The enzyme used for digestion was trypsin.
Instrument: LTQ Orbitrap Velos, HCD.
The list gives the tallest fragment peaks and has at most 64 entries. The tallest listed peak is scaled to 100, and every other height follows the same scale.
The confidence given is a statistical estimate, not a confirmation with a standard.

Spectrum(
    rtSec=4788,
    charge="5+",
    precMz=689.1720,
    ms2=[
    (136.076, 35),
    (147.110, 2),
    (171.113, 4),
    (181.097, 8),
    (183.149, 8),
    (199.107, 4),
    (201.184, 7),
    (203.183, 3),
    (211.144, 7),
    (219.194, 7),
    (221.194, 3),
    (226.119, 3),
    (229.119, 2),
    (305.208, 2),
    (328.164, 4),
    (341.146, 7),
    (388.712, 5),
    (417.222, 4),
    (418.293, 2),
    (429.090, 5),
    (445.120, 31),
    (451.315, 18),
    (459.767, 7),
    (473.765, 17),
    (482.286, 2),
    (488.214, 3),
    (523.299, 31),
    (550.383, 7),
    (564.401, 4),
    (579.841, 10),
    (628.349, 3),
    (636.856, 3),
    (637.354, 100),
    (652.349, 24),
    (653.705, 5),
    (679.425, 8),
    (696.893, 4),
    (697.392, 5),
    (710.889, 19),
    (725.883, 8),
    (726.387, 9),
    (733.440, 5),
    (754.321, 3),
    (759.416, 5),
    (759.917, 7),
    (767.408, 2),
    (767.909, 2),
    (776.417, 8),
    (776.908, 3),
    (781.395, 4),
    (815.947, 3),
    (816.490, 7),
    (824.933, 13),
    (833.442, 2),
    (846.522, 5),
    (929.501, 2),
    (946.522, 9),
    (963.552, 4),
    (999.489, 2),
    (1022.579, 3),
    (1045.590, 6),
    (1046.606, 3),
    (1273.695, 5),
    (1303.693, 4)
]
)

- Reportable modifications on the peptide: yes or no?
  Yes, an iTRAQ 8-plex tag on the N-terminus and an iTRAQ 8-plex tag on K24.

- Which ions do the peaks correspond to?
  {"b9²⁺": 637.35, "Imm-Y": 136.08, "b7²⁺": 523.30, "y8²⁺": 652.35, "b10²⁺": 710.89, "y1": 451.32, "b6²⁺": 473.77, "y11²⁺": 824.93, "b8²⁺": 579.84, "b6": 946.52, "y9²⁺ M+1": 726.39, "internal-PT-H2O": 181.10, "internal-PL-CO": 183.15, "b4": 776.42, "y9²⁺": 725.88, "y3": 679.43, "internal-PL": 211.14, "y4": 816.49, "y2": 550.38, "internal-PQD": 341.15, "b11²⁺ M+1": 759.92, "b7": 1045.59, "b9": 1273.70, "b11²⁺": 759.42, "b4²⁺": 388.71, "b5²⁺": 417.22, "y8": 1303.69, "internal-GI": 171.11, "y5": 963.55, "internal-PT": 199.11, "internal-PQ": 226.12, "b9-H2O²⁺": 628.35, "internal-FPQD": 488.21, "b7 M+1": 1046.61, "internal-PQDFHE": 754.32, "b5": 833.44, "b6-NH3": 929.50, "intact tag": 305.21, "y10-H2O²⁺ M+1": 767.91, "internal-LD": 229.12, "y10-H2O²⁺": 767.41}

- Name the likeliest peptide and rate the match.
  [iTRAQ8plex]-RAEDGIVLDFPLYPTFPQDFHEVK[iTRAQ8plex] 99%

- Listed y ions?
  y1, y2, y3, y4, y5, y8, y9 and y11.

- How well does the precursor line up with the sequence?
  theoretical_mz=689.1719; error=+0.2 ppm.